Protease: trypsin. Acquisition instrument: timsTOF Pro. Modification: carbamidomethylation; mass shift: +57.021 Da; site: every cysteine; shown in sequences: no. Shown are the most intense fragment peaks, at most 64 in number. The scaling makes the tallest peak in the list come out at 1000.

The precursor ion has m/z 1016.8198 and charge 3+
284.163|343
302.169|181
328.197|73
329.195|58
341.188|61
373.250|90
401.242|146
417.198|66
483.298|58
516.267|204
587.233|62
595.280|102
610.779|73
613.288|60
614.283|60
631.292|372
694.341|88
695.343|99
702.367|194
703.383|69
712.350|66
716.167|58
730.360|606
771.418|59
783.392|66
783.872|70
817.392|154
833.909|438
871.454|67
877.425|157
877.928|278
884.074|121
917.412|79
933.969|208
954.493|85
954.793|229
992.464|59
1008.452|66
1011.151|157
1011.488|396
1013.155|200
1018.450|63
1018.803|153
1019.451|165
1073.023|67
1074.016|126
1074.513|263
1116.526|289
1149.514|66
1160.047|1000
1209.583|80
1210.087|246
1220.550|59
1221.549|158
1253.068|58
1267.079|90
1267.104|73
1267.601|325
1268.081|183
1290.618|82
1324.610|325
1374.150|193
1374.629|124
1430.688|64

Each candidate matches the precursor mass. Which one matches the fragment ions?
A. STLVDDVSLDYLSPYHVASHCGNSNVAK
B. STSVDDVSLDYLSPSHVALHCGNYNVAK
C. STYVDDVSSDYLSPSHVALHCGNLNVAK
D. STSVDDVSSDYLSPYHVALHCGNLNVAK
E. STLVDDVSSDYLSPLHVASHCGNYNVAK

Choice E, STLVDDVSSDYLSPLHVASHCGNYNVAK. Count the b and y ions that match: 13 for A, 6 for B, 2 for C, 2 for D and 21 for E.

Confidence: firm, 99%
Ions assigned: {"1149.514": "y10", "1220.550": "y11", "610.779": "y11++", "833.909": "y15++", "877.425": "y16++", "933.969": "y17++", "1073.023": "y19++", "1116.526": "y20++", "1160.047": "y21++", "1209.583": "y22++", "1267.104": "y23++", "1324.610": "y24++", "1374.150": "y25++", "1430.688": "y26++", "302.169": "b3", "401.242": "b4", "516.267": "b5", "631.292": "b6", "730.360": "b7", "817.392": "b8", "1019.451": "b10", "284.163": "b3-H2O", "613.288": "b6-H2O", "712.350": "b7-H2O", "702.367": "a7", "1011.151": "p-NH3+++", "877.928": "y16++ iso1", "1011.488": "p-NH3+++ iso1"}